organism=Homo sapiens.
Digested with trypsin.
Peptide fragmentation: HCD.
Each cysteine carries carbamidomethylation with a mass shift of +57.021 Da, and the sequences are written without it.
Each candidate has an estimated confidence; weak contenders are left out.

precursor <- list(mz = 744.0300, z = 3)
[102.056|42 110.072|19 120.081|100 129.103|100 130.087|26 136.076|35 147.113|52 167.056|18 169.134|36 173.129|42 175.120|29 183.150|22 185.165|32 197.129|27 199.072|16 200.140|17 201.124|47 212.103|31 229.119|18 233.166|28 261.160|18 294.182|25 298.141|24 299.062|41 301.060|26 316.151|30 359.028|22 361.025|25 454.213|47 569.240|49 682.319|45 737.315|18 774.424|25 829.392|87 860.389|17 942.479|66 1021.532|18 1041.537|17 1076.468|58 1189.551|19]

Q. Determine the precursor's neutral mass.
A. M = (m/z − 1.00728) × 3 = 2229.068 Da.

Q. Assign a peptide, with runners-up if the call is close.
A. GTALKGGCDSELVIFLDCFK
Match probability: 90%
Close rivals: -

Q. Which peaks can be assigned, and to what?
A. {"147.113": "y1", "294.182": "y2", "454.213": "y3", "569.240": "y4", "682.319": "y5", "829.392": "y6", "942.479": "y7", "1041.537": "y8", "860.389": "b9", "1076.468": "b11", "1189.551": "b12", "129.103": "y1-H2O", "130.087": "y1-NH3", "212.103": "b3-H2O", "201.124": "int(LD-CO)", "229.119": "int(LD)", "233.166": "int(IF-CO)", "261.160": "int(IF)", "102.056": "imm E", "120.081": "imm F"}

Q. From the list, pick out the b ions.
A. b9, b11 and b12.

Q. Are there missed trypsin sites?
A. The peptide has 1, after K5.

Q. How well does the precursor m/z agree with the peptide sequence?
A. Theory gives m/z 744.0343; the error is then -5.7 ppm.